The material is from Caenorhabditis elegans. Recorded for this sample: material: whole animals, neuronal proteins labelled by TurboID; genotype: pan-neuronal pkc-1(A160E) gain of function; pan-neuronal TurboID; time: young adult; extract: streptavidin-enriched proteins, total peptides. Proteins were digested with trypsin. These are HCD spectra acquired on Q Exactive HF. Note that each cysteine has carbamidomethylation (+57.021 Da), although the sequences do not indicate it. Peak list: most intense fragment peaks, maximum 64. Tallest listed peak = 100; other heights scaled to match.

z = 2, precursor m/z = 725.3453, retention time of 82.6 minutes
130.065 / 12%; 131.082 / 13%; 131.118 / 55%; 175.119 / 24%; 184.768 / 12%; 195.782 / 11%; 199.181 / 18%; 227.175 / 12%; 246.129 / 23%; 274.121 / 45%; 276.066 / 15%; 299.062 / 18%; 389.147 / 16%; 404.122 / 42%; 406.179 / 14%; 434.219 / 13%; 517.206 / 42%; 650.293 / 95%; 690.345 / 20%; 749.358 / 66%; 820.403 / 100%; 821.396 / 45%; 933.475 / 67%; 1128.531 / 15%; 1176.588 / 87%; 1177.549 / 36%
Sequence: ICDQLAVSECVR
Chance of being right: 0.99
Modifications: only the fixed ones; Elemental formula: C58H100N18O21S2; Calculated mass: 1448.6752 Da; Precursor error: +0.6 ppm; Share of listed intensity explained: 60%; Protein match: Rap-GAP domain-containing protein (sipa-1, H2L2C2); Residues: 779-790; Protein's organism: Caenorhabditis elegans; Measured neutral mass: 1448.676 Da; Stretches of unproven order: I1-C2, S8-E9, C10-V11
Marked peaks:
175.119  y1
246.129  a2
274.121  b2
276.066  int. CD
389.147  b3
404.122  int. CDQ
434.219  y3
517.206  b4
650.293  y5
749.358  y6
820.403  y7
933.475  y8